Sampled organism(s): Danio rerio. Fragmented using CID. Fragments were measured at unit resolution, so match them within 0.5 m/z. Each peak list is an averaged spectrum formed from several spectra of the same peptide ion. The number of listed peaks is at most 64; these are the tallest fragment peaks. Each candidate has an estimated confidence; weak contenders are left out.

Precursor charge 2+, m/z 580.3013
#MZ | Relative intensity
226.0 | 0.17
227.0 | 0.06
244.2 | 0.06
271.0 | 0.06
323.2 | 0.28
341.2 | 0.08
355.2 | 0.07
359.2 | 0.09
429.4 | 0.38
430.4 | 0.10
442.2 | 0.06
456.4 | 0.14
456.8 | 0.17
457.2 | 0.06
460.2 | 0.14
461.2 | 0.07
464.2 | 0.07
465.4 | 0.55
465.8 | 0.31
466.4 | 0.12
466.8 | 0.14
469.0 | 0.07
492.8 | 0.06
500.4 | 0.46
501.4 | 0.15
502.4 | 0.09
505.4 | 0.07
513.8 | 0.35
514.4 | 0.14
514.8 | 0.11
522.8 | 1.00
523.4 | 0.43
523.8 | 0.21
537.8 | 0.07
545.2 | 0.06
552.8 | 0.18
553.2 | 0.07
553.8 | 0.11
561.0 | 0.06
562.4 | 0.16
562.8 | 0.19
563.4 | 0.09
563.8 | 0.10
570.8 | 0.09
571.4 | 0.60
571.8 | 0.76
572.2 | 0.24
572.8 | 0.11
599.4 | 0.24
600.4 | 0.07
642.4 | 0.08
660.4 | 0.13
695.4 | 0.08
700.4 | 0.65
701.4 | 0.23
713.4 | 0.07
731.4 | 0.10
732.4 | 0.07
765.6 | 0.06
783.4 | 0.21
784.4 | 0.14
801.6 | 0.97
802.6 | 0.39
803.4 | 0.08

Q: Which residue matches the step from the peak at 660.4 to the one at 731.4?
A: The peaks are 71.0 apart, matching alanine (A) with residue mass 71.0.

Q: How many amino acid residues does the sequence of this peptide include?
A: Number of residues: 11.

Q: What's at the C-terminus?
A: K = lysine.

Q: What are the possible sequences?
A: DDKTTVAGPQK - 0.99

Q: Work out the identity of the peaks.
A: 341.2 is b(3)-H2O; 355.2 is y(3)-NH3; 359.2 is b(3); 429.4 is y(4); 430.4 is y(4) isotope; 442.2 is b(4)-H2O; 460.2 is b(4); 465.4 is y(9)++; 500.4 is y(5); 501.4 is y(5) isotope; 522.8 is y(10)++; 571.4 is parent-H2O++; 599.4 is y(6); 600.4 is y(6) isotope; 642.4 is b(6)-H2O; 660.4 is b(6); 700.4 is y(7); 701.4 is y(7) isotope; 713.4 is b(7)-H2O; 731.4 is b(7); 801.6 is y(8); 802.6 is y(8) isotope

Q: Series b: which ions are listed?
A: b3, b4, b6 and b7.

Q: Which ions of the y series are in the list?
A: y4, y5, y6, y7, y8, y9 and y10.